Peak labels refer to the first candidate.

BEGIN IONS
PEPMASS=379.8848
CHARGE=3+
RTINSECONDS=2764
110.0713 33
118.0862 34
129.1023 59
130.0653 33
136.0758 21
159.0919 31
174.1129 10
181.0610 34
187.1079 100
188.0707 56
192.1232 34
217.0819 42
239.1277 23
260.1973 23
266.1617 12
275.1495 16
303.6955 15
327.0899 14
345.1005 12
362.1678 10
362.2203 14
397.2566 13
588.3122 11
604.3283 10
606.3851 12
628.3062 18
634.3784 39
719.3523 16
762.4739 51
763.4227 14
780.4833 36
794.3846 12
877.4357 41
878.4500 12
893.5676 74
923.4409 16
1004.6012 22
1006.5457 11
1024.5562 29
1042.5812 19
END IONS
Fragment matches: 260.1973 y2 +KL; 397.2566 y3 +H; 780.4833 y6 +RNL; 893.5676 y7 +L; 628.3062 b5; 878.4500 b7 +LH; 1006.5457 b8 +K; 1004.6012 y8-H2O; 217.0819 a2; 110.0713 H immonium
Candidate: DELRNLHKL
Probability: 99%
Modifications: none | Chemical formula: C49H84N16O15 | Precursor error: +2.1 ppm | Cleavages seen: 6 of 8 | Protein match: Protein DEK (DEK, P35659) | Location: 104-112 | Stretches of unproven order: D1-E2, R4-N5

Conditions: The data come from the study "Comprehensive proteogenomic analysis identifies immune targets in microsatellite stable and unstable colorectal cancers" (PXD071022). The specimen is from Homo sapiens. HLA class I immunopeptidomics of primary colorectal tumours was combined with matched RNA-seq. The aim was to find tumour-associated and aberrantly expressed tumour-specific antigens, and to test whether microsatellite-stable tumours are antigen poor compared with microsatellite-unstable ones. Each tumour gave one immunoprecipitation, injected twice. No protease step here; the peptides were measured undigested. Instrument for these spectra: Orbitrap Ascend.